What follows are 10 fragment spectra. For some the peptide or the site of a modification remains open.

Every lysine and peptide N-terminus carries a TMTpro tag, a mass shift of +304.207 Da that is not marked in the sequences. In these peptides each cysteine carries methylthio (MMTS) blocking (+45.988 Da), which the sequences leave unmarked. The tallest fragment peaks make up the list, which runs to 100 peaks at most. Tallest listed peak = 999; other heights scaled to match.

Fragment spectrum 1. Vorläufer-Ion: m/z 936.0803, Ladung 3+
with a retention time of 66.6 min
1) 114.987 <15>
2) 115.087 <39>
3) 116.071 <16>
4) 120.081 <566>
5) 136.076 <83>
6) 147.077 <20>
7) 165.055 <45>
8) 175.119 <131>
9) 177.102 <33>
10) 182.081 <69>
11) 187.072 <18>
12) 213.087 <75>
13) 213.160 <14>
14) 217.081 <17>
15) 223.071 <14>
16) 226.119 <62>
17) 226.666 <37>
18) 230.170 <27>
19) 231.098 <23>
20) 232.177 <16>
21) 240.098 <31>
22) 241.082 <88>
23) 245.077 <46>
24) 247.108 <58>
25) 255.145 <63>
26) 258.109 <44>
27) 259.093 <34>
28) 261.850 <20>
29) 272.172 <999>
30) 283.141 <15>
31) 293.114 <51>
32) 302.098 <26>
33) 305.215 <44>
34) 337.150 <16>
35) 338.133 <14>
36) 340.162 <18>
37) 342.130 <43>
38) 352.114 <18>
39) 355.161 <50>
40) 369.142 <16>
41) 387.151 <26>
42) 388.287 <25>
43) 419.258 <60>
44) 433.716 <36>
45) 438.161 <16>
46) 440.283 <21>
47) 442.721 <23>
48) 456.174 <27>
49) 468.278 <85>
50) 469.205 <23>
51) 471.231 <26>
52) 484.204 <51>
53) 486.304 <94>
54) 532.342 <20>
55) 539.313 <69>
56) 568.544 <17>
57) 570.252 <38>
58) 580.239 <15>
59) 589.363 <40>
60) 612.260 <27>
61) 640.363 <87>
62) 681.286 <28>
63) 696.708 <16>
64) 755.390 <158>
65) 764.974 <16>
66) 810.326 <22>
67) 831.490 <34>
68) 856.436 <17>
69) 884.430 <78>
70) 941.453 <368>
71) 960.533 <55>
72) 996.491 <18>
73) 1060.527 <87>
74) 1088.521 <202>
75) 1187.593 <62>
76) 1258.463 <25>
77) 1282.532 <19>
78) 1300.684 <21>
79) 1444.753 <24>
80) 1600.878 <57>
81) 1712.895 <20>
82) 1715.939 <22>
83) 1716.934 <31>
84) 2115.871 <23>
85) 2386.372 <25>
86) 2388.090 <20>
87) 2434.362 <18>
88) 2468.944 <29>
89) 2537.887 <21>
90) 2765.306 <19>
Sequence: YATDEGFVIPDEGGPQEEQEEY
Match confidence: 90%
Chemical formula: C117[13C]7H177N25[15N]2O47
Mass error: -9.8 ppm
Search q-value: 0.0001
Interpreted peaks:
120.081: imm(F)
136.076: imm(Y)
182.081: y1
283.141: int. GPQ
293.114: y2-H2O
302.098: int. DEG
305.215: whole tag
337.150: int. PQE-H2O
340.162: int. GGPQ
342.130: int. PDE
355.161: int. PQE
369.142: int. QEE-H2O
387.151: int. QEE
440.283: a1
456.174: int. PDEGG
468.278: b1
484.204: int. PQEE
539.313: b2
612.260: int. PQEEQ
640.363: b3
755.390: b4
856.436: a5
884.430: b5
941.453: b6
1060.527: a7
1088.521: b7
1187.593: b8
1300.684: b9

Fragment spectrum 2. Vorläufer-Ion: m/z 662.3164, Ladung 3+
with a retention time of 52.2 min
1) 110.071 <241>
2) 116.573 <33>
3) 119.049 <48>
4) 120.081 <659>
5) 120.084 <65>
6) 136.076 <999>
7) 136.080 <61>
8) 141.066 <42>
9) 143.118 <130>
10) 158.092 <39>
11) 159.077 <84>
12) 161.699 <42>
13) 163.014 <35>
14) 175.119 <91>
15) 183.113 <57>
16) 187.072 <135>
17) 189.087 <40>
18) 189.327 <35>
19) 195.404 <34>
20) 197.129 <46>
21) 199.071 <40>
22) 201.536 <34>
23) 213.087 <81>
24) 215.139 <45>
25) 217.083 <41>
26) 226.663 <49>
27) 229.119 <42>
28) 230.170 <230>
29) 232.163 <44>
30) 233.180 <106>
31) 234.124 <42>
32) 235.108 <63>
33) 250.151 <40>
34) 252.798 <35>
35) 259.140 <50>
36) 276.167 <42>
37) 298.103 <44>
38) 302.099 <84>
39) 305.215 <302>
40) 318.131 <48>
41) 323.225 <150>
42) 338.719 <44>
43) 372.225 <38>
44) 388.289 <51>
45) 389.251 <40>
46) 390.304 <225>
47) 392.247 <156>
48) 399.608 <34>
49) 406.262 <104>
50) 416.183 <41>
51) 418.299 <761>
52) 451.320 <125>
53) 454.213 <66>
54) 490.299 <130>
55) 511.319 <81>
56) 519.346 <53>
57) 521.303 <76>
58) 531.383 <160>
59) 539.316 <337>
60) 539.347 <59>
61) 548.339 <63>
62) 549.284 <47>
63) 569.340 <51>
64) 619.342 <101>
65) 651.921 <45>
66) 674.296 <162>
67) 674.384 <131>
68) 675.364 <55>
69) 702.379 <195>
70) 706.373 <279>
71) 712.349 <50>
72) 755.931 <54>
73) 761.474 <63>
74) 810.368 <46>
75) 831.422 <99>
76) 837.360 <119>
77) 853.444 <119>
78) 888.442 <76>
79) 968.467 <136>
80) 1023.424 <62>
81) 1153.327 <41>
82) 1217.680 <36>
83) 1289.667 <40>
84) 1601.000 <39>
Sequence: SFYEGEDFSETLTR
Match confidence: 99%
Chemical formula: C82[13C]7H130N18[15N]2O31
Mass error: -5.7 ppm
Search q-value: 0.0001
Interpreted peaks:
120.081: imm(F)
136.076: imm(Y)
158.092: y1-NH3
159.077: int. EG-CO
175.119: y1
187.072: int. EG
189.087: int. SE-CO
197.129: int. TL-H2O
199.071: int. SE-H2O
215.139: int. TL
217.083: int. SE
235.108: int. FS
259.140: y2-NH3
276.167: y2
302.099: int. GED
305.215: whole tag
318.131: int. SET
372.225: y3-NH3
389.251: y3
392.247: b1
490.299: y4
511.319: a2
521.303: b2-H2O
539.316: b2
619.342: y5
674.384: a3
702.379: b3
706.373: y6
831.422: b4
853.444: y7
888.442: b5
968.467: y8

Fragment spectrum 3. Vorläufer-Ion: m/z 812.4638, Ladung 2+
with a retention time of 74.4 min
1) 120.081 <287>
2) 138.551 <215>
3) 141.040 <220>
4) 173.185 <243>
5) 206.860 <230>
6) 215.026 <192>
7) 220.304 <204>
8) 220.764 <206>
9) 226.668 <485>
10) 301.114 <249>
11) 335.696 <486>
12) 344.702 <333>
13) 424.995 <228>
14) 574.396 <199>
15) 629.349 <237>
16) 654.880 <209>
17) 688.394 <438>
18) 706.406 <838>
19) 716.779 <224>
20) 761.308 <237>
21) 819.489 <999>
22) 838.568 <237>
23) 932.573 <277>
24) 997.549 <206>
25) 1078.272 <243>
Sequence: QATTIIADNIIF
Match confidence: 65%
Interpreted peaks:
120.081: imm(F)
301.114: int. ADN
688.394: b4-H2O
706.406: b4
819.489: b5
932.573: b6

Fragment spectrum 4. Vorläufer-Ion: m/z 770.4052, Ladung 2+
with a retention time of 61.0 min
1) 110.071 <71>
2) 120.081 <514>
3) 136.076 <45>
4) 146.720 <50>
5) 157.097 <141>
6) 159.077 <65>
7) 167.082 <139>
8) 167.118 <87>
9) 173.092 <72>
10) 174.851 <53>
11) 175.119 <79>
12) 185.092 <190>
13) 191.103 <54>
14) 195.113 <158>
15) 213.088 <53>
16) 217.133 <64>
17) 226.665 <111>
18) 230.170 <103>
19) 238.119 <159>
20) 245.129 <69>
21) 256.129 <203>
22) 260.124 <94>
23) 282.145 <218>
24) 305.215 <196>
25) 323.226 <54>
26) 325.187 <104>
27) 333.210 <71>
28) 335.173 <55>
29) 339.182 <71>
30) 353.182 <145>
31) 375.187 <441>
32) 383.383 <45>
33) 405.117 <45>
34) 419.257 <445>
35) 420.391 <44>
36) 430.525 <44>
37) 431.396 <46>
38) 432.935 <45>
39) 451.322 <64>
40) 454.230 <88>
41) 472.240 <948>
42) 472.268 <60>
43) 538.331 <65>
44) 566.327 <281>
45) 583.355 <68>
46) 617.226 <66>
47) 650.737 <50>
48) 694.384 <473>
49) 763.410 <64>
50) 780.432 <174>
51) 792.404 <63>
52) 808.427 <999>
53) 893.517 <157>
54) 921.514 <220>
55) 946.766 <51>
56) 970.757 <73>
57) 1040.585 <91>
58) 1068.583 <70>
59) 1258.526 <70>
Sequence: NFQNIFPPSAT
Match confidence: 99%
Chemical formula: C65[13C]7H107N15[15N]2O20
Mass error: -6.2 ppm
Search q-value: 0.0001
Interpreted peaks:
120.081: imm(F)
157.097: int. PS-CO
159.077: int. SA
167.082: int. PS-H2O
167.118: int. PP-CO
173.092: y2-H2O
185.092: int. PS
191.103: y2
195.113: int. PP
217.133: int. FP-CO
238.119: int. PSA-H2O
245.129: int. FP
256.129: int. PSA
260.124: y3-H2O
282.145: int. PPS
305.215: whole tag
353.182: int. PPSA
375.187: y4
419.257: b1
454.230: y5-H2O
472.240: y5
538.331: a2
566.327: b2
694.384: b3
780.432: a4
808.427: b4
893.517: a5
921.514: b5
1040.585: a6
1068.583: b6

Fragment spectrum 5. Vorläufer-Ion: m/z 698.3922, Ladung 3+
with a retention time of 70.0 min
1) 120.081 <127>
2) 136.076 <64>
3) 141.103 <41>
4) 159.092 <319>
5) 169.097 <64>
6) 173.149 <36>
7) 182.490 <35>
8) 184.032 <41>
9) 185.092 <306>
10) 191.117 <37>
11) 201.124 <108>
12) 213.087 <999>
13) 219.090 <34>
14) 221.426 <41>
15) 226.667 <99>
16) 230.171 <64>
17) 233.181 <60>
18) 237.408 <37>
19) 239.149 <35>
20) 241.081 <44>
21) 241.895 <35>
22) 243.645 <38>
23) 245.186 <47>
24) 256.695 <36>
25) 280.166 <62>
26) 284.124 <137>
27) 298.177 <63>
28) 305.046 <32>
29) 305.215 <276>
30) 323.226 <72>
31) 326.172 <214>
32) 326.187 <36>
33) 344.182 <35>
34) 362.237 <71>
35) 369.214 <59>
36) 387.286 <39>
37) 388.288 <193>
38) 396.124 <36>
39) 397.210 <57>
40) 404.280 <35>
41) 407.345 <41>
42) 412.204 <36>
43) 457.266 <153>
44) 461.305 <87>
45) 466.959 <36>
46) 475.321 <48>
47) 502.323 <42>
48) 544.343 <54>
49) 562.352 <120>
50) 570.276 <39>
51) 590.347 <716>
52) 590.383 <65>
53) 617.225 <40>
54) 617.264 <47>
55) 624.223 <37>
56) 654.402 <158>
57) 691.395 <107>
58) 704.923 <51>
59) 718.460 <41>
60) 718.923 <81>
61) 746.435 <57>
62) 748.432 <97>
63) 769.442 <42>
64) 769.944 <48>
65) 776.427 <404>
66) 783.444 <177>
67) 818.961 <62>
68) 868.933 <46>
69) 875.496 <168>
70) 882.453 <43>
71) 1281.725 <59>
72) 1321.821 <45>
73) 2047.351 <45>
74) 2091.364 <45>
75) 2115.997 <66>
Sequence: GLDWVKEEAPDIL
Match confidence: 99%
Chemical formula: C84[13C]14H155N17[15N]4O28
Mass error: -7.3 ppm
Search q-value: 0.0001
Interpreted peaks:
159.092: imm(W)
245.186: y2
284.124: int. APD
305.215: whole tag
326.172: int. PDI
362.237: b1
397.210: int. APDI
457.266: y4
475.321: b2
562.352: a3
590.347: b3
654.402: b6^2
691.395: int. KEE
718.460: int. WVK
718.923: b7^2
748.432: a4
776.427: b4
783.444: b8^2
818.961: b9^2
875.496: b5

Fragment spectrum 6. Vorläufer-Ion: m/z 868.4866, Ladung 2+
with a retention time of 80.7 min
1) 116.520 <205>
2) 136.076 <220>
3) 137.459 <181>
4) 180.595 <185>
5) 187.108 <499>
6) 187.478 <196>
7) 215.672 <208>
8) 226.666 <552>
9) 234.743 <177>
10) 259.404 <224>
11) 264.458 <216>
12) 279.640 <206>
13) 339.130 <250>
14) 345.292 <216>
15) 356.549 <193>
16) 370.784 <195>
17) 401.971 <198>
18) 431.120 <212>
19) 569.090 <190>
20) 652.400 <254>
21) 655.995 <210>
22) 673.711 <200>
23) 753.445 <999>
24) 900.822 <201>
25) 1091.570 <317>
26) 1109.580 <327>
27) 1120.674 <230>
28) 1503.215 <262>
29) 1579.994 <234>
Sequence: LSFTPDGSLLLTPA
Match confidence: 75%
Interpreted peaks:
187.108: y2
652.400: b3
753.445: b4
1091.570: b8-H2O
1109.580: b8

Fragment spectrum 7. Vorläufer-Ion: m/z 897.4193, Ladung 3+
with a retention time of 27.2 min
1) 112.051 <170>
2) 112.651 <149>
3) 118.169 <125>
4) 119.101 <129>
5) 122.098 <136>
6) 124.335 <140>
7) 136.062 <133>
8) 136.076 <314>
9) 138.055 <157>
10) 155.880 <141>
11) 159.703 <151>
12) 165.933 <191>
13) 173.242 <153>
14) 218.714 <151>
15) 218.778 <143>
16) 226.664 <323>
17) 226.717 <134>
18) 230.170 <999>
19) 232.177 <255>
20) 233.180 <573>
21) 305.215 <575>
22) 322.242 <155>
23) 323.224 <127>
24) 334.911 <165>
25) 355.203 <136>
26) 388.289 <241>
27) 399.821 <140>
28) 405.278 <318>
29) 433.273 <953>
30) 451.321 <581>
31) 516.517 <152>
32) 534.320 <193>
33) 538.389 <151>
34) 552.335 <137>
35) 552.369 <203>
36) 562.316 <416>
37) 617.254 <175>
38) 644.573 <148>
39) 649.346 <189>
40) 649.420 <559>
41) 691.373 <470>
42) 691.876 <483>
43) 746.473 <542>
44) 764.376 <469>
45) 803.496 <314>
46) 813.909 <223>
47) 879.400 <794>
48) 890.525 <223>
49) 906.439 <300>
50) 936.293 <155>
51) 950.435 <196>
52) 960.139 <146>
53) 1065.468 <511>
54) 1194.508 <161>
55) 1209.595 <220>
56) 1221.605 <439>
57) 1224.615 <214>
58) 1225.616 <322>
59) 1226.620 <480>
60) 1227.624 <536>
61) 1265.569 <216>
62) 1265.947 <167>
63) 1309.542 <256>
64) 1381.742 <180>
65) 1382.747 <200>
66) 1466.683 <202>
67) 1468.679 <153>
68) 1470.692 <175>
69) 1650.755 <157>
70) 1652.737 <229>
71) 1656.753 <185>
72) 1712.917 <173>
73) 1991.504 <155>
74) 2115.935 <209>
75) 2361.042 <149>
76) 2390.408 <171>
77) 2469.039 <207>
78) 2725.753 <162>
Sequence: QESDDADEDYGRDSGPPTK
Match confidence: 99%
Chemical formula: C99[13C]14H174N26[15N]4O45
Mass error: -8.9 ppm
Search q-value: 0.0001
Interpreted peaks:
136.076: imm(Y)
305.215: whole tag
405.278: a1
433.273: b1
451.321: y1
534.320: a2
552.369: y2
562.316: b2
649.346: b3
649.420: y3
691.373: y10^2
691.876: y10^2+i
746.473: y4
764.376: b4
803.496: y5
879.400: b5
890.525: y6
906.439: y14^2
950.435: b6
1065.468: b7
1194.508: b8
1309.542: b9
1381.742: y10
1382.747: y10+i

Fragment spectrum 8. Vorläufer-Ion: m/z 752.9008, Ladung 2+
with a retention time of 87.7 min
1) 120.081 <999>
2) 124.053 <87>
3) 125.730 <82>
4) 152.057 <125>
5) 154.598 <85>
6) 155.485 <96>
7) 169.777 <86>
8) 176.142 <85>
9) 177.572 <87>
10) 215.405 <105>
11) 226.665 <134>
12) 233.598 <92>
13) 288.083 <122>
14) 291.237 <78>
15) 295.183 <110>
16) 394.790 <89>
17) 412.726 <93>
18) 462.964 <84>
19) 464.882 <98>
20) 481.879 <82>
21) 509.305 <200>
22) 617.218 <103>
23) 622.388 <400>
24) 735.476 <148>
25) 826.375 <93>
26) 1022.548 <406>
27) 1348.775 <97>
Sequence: GFLLDGDFFVA
Match confidence: 60%
Interpreted peaks:
120.081: imm(F)
288.083: int. DGD
509.305: b2
622.388: b3
735.476: b4
1022.548: b7

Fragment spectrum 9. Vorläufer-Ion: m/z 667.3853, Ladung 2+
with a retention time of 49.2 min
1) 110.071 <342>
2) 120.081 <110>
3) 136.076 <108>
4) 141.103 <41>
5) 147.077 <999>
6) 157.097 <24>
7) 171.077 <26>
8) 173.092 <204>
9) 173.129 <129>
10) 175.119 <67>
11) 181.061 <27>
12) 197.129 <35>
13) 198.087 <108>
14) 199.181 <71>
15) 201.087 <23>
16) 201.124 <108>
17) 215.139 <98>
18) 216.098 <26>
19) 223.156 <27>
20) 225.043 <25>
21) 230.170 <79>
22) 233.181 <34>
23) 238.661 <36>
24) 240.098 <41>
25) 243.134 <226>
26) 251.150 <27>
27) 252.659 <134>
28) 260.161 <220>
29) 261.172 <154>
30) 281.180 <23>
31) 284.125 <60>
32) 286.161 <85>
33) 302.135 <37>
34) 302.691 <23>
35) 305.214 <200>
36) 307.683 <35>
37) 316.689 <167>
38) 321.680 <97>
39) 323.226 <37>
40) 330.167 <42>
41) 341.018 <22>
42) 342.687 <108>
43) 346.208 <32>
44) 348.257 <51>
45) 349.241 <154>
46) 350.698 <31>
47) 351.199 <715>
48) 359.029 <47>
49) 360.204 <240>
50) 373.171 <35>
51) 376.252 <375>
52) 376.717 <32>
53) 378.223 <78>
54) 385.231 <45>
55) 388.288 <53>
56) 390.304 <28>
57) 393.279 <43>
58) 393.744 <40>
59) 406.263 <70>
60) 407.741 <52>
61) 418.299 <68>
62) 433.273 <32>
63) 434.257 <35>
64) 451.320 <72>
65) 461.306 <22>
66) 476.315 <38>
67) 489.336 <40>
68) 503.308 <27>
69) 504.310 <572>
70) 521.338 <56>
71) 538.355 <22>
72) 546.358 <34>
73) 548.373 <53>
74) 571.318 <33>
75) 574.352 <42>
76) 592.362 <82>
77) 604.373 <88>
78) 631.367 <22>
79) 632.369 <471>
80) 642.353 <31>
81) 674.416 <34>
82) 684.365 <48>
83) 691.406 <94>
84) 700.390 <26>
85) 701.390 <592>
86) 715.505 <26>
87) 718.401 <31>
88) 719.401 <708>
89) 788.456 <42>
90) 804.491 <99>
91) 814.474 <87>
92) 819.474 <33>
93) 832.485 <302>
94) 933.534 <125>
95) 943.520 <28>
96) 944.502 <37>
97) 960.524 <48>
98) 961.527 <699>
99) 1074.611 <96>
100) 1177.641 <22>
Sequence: AQQSLELIQ
Match confidence: 99%
Chemical formula: C52[13C]7H101N13[15N]2O19
Mass error: -1.0 ppm
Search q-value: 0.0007
Interpreted peaks:
147.077: y1
173.129: int. SL-CO
198.087: int. QS-H2O
201.124: int. SL
216.098: int. QS
243.134: y2-NH3
260.161: y2
305.214: whole tag
330.167: int. SLE
348.257: a1
376.252: b1
476.315: a2
504.310: b2
604.373: a3
632.369: b3
691.406: a4
701.390: b4-H2O
719.401: b4
804.491: a5
814.474: b5-H2O
832.485: b5
933.534: a6
943.520: b6-H2O
944.502: b6-NH3
961.527: b6
1074.611: b7

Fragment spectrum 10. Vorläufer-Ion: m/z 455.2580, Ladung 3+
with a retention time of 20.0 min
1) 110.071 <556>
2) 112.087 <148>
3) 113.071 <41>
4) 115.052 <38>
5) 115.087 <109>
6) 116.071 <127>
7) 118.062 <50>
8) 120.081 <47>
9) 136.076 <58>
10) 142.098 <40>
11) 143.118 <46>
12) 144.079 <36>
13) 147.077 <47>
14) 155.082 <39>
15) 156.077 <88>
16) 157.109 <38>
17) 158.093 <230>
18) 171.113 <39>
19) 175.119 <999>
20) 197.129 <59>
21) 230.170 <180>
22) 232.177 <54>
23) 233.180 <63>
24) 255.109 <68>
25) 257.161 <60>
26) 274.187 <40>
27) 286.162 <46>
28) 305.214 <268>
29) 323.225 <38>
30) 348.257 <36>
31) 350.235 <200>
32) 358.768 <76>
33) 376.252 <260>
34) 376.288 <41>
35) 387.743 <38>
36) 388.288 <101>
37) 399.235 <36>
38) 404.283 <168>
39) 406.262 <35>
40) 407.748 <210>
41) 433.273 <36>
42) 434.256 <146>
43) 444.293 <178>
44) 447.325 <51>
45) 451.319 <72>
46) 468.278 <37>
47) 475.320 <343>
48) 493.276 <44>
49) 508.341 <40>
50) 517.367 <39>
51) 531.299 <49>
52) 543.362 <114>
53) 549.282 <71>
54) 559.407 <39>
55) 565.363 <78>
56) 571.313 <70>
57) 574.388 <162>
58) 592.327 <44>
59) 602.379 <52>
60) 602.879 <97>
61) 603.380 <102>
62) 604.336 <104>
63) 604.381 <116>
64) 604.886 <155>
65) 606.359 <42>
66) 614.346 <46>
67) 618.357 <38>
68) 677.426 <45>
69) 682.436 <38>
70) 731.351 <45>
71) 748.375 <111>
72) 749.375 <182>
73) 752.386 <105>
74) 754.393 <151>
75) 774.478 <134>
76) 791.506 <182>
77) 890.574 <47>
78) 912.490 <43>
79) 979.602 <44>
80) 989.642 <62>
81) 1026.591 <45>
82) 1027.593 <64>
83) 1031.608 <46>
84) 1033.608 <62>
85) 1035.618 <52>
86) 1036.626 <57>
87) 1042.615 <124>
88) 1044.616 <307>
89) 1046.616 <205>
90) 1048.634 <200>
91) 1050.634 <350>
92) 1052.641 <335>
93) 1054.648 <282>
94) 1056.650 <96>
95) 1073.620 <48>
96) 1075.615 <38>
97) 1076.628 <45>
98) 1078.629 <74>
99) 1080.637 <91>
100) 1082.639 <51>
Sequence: EDDRVGLVR at M+1
Match confidence: 99%
Chemical formula: C51[13C]7H100N16[15N]2O19
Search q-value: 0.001
Interpreted peaks:
112.087: imm(R-NH3)
157.109: y1-H2O
158.093: y1-NH3
175.119: y1
257.161: y2-NH3
274.187: y2
305.214: whole tag
350.235: y6^2
399.235: y7-NH3^2
406.262: a1
407.748: y7^2
434.256: b1
444.293: y4
543.362: y5
549.282: b2
682.436: y6-NH3
912.490: y8-NH3

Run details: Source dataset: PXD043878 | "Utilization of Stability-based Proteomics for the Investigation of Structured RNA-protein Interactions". Source organism: Homo sapiens. Conditions of this sample: strain: LNCaP; material: nuclear lysate. The protease used was trypsin. Recorded with HCD fragmentation (instrument: Orbitrap Exploris 480).